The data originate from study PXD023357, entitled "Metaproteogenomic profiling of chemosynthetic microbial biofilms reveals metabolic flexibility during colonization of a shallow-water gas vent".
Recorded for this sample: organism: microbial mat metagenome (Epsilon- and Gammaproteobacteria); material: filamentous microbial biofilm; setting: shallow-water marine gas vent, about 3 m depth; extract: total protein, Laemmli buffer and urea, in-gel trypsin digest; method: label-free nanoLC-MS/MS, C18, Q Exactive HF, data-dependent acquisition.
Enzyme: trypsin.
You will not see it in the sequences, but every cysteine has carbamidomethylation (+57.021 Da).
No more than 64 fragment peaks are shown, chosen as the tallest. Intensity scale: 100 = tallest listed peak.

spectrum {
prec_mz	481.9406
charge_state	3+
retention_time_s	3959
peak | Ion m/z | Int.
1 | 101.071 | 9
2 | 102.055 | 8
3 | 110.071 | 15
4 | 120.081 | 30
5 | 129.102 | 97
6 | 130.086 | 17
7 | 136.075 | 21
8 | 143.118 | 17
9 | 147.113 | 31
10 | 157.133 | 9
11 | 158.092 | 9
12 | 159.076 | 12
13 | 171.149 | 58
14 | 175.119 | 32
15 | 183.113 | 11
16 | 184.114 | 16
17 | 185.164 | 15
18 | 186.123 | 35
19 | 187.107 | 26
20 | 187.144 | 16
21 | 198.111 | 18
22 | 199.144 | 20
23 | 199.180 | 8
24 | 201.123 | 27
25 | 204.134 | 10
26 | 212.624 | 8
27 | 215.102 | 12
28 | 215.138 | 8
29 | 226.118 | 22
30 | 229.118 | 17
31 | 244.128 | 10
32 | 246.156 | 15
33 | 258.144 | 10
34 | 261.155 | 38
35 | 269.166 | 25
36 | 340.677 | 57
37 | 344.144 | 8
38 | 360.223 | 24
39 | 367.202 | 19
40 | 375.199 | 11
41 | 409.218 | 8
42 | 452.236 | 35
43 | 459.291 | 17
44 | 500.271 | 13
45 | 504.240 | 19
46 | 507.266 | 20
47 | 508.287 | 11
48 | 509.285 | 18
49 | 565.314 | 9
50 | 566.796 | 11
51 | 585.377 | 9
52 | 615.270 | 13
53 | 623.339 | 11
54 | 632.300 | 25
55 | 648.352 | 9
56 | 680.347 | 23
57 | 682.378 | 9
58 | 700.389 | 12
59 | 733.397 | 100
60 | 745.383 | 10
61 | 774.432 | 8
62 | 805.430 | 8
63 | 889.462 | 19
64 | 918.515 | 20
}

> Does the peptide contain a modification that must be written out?
Yes, namely deamidation on N7.

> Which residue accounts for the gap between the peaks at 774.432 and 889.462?
Difference 115.030, in line with aspartate (D) (residue mass 115.027).

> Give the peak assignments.
y1 +K = 147.113; y2 +G = 204.134; y3 +G = 261.155; y4 +V = 360.223; y5 +V = 459.291; y8 +N[+0.9840]TV = 774.432; y9 +D = 889.462; y10(2+) +K = 509.285; y11(2+) +D = 566.796; y12(2+) +I = 623.339; b2 +VV = 199.144; y1-H2O = 129.102; y1-NH3 = 130.086; y2-H2O = 186.123; y2-NH3 = 187.107; y3-NH3 = 244.128; a2 = 171.149

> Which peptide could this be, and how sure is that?
* VVIDKDN[+0.9840]TVVVGGK - 0.95

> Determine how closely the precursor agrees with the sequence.
Since the calculated m/z is 481.9400, the error works out to +1.3 ppm.

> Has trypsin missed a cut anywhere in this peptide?
1: after K5.

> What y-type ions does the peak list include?
y1, y2, y3, y4, y5, y8, y9, y10, y11 and y12.

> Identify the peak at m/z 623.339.
m/z 623.339 is y12(2+): the last 12 residues (IDKDNTVVVGGK), charge 2+.